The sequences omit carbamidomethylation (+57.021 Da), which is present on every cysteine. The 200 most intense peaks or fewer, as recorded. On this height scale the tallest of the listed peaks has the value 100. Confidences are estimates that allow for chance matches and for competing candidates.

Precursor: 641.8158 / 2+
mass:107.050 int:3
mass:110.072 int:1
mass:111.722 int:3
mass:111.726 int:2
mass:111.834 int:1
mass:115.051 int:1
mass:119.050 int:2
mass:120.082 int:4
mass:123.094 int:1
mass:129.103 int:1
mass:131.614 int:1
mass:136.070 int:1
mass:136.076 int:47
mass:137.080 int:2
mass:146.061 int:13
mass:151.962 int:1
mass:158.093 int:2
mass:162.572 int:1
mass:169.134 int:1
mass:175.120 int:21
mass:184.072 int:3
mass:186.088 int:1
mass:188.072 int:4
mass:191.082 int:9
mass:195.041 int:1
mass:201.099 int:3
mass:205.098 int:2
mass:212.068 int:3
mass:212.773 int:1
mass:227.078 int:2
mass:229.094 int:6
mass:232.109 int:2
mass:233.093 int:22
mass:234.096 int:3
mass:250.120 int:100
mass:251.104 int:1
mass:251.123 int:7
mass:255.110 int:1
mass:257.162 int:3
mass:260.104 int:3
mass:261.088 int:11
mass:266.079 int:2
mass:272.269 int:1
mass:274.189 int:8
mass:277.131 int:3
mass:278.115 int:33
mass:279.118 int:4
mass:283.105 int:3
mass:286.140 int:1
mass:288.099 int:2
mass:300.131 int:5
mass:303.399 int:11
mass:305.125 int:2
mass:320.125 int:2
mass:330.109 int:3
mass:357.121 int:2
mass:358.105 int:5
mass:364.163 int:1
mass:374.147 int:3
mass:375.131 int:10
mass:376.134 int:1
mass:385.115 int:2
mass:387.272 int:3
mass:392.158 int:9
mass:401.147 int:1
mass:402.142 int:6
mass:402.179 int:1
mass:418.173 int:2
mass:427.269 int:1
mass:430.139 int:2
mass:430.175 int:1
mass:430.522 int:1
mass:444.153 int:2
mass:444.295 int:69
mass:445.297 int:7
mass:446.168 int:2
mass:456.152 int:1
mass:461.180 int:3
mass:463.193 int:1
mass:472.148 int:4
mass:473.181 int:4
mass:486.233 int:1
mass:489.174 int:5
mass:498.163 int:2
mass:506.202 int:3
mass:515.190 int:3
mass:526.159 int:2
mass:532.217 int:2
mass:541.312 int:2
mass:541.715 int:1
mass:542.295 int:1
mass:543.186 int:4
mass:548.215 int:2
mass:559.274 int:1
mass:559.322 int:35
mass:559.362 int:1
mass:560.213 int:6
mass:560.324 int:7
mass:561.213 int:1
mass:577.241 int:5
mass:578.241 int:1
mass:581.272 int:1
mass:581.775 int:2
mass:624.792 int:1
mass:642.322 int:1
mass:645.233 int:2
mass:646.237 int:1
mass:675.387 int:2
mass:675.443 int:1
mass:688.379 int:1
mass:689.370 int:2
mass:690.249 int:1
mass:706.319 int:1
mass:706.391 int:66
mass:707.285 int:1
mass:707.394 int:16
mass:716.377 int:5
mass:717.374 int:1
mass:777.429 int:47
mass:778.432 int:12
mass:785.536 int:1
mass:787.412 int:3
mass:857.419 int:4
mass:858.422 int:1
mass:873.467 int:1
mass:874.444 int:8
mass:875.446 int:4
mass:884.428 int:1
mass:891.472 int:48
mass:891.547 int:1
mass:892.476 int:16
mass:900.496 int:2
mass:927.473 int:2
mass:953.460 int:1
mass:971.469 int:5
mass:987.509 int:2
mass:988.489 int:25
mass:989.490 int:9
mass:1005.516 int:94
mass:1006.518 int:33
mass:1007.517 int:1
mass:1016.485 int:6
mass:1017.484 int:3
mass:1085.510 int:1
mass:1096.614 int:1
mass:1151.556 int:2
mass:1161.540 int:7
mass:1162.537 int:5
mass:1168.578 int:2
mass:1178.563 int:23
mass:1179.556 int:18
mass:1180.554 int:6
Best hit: NYNNAFDGLVR 99%
Modifications: none
Chemical formula: C56H83N17O18
Calculated monoisotopic mass: 1281.6102 Da
Error: +5.3 ppm
Explained intensity: 75%
Source protein: BcDNA.GH02431 (Dic1, Q9Y166)
Location: 134-144
Matched peaks: 120.08 (imm F), 136.08 (imm Y), 137.08 (imm Y 13C), 158.09 (y1-NH3), 175.12 (y1), 186.09 (int(NA)), 201.10 (int(NN-CO)), 229.09 (int(NN)), 250.12 (a2), 251.12 (a2 13C), 257.16 (y2-NH3), 260.10 (b2-H2O), 261.09 (b2-NH3), 274.19 (y2), 278.12 (b2), 279.12 (b2 13C), 286.14 (int(DGL)), 300.13 (int(NNA)), 320.13 (int(FDG)), 364.16 (a3), 374.15 (b3-H2O), 375.13 (b3-NH3), 376.13 (b3-NH3 13C), 387.27 (y3), 392.16 (b3), 427.27 (y4-NH3), 444.30 (y4), 445.30 (y4 13C), 463.19 (int(YNNA)), 489.17 (b4-NH3), 506.20 (b4), 541.31 (y5-H2O), 542.30 (y5-NH3), 559.32 (y5), 560.21 (b5-NH3), 560.32 (y5 13C), 561.21 (b5-NH3 13C), 577.24 (b5), 578.24 (b5 13C), 688.38 (y6-H2O), 689.37 (y6-NH3), 706.39 (y6), 707.29 (b6-NH3), 707.39 (y6 13C), 777.43 (y7), 778.43 (y7 13C), 873.47 (y8-H2O), 874.44 (y8-NH3), 875.45 (y8-NH3 13C), 891.47 (y8), 892.48 (y8 13C), 987.51 (y9-H2O), 988.49 (y9-NH3), 989.49 (y9-NH3 13C), 1005.52 (y9), 1006.52 (y9 13C), 1007.52 (y9 13C2), 1151.56 (y10-NH3), 1168.58 (y10)

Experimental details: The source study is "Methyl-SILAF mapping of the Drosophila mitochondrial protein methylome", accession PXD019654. Sample source (organism): Drosophila melanogaster. Proteolysis: trypsin. Fragmentation used: HCD.